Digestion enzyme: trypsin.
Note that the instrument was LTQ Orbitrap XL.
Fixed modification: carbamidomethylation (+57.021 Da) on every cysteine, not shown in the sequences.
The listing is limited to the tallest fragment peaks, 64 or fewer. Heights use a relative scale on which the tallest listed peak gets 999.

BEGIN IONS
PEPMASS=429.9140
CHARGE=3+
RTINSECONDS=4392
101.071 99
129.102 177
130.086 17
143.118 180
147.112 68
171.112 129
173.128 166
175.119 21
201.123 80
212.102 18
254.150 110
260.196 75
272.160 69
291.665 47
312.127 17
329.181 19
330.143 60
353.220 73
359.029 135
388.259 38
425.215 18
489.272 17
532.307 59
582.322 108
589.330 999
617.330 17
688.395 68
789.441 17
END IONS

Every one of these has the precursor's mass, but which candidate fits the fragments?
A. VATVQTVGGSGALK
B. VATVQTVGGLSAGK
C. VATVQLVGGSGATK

It is A, VATVQTVGGSGALK.

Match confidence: 0.99
Matched peaks: 589.330 = y7, 143.118 = a2, 129.102 = y1-H2O, 173.128 = TV-CO internal, 171.112 = b2, 254.150 = b3-H2O, 582.322 = b6-H2O, 101.071 = Imm-Q, 201.123 = TV internal, 260.196 = y2, 353.220 = b4-H2O, 272.160 = b3, 147.112 = y1, 688.395 = y8, 532.307 = y6, 388.259 = y4, 329.181 = TVQ internal, 789.441 = y9, 130.086 = y1-NH3